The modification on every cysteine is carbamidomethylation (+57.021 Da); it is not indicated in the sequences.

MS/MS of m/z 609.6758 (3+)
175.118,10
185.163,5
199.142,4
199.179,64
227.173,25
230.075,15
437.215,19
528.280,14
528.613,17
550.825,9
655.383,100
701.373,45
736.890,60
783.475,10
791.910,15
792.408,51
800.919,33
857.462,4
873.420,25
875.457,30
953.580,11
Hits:
1. ILQAGDEFGLKPAGLAAR: 99%
Mods: none
Molecular formula: C82H135N23O24
Matched intensity: 77%
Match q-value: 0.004
Measured neutral mass: 1826.006 Da
Residues the ladder does not order: G5-E7, G9-L10, P12-A17
Marked peaks: 175.118 y1, 199.179 a2, 227.173 b2, 550.825 y11^2, 655.383 y7, 701.373 y14^2, 736.890 y15^2, 783.475 y8, 791.910 y16-H2O^2, 792.408 y16-NH3^2, 800.919 y16^2, 857.462 y17^2, 953.580 y10

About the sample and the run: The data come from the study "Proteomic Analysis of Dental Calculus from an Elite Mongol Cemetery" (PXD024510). The sample: organism: Homo sapiens; material: dental calculus (archaeological); extract: SP3 protein extraction, trypsin digest. Digestion of the proteins employed trypsin. Analysis was carried out on Q Exactive.